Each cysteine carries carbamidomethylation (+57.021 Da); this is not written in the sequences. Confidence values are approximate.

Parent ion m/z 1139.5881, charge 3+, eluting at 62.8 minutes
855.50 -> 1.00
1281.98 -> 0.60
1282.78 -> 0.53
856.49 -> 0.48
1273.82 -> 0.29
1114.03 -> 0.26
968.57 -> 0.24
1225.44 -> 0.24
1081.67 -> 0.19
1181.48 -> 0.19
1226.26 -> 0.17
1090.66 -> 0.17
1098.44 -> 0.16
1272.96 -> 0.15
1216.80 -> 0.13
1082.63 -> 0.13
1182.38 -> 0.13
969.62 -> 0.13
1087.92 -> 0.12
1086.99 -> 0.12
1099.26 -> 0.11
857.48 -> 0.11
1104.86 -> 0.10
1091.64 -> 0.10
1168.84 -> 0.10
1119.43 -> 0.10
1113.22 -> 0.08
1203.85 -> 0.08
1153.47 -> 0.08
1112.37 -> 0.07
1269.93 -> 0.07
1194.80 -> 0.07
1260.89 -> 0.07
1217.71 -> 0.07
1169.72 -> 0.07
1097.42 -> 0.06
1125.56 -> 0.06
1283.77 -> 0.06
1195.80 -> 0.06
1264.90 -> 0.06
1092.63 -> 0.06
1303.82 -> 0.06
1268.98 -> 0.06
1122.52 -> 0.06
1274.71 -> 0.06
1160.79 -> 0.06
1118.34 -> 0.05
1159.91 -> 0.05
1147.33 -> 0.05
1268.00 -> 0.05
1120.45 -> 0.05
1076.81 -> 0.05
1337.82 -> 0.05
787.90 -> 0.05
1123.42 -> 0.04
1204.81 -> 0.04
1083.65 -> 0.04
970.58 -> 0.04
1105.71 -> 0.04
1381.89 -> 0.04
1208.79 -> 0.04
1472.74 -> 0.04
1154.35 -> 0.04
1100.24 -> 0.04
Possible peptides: {"[Carbamyl]-IICILSHPIKNTNDANSCQIIIPQNQVNR": "25%"}
Fragment annotation: 855.50: y7, 1281.98: b22++, 856.49: y7 13C, 968.57: y8, 1225.44: b21++, 1081.67: y9, 1090.66: b9, 1272.96: b22-H2O++, 1082.63: y9 13C, 969.62: y8 13C, 1087.92: y28+++, 1091.64: b9 13C, 1168.84: b20++, 1194.80: y10, 1195.80: y10 13C, 1337.82: y23++

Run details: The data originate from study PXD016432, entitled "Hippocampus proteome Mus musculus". The material is from Mus musculus. Proteins were proteolysed with trypsin. The instrument was Orbitrap Fusion ETD, and the fragmentation method was CID. Expect fragment mass errors of up to 0.5 m/z.